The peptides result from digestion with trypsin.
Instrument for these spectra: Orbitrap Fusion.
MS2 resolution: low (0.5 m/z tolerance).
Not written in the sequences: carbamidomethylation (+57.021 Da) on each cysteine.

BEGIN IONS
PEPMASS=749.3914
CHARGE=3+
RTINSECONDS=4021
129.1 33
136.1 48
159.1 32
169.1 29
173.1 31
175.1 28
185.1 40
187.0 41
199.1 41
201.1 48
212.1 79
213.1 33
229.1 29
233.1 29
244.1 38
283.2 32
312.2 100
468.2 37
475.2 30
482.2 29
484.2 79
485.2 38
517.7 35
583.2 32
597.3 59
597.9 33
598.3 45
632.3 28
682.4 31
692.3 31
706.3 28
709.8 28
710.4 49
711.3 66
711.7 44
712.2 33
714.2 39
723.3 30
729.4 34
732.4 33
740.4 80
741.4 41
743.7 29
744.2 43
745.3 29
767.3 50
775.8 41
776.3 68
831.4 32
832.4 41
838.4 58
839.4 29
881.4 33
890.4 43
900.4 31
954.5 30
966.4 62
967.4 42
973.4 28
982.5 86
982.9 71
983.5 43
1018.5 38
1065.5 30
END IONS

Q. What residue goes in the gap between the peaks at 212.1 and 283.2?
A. The residue mass of alanine (A) is 71.0, which matches the gap of 71.1.

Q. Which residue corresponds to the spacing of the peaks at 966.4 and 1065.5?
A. Observed difference: 99.1. Matching residue: valine (V). Residue mass: 99.1.

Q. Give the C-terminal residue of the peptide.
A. Arginine (R)

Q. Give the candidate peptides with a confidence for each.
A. NPAGQDIALTAEVQQLLGDHR 99%

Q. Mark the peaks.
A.
y2 312.2
y18^2 982.5
y13^2 740.4
y4 484.2
b2 212.1
y14^2 776.3
y8 966.4
y5 597.3
y7 838.4
b8 767.3
y6 710.4
y16^2 890.4
y8 13C 967.4
y15^2 832.4
y19^2 1018.5
b5 468.2
y14^3 or b11-H2O^2 517.7
y10^2 597.9
b3 283.2
b6 583.2
y9 1065.5
y17^2 954.5
b10-H2O^2 482.2
y7 13C 839.4
precursor-H2O^3 743.7
y1 175.1
y18-H2O^2 973.4
b13-H2O^2 or b13-NH3^2 632.3

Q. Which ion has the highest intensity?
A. It is y2 at m/z 312.2: the last 2 residues (HR), charge 1+.

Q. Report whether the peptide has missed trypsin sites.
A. None.

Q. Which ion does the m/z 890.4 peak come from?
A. At m/z 890.4: y16^2, corresponding to the last 16 residues (DIALTAEVQQLLGDHR), charge 2+.

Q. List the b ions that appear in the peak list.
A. b2, b3, b5, b6 and b8.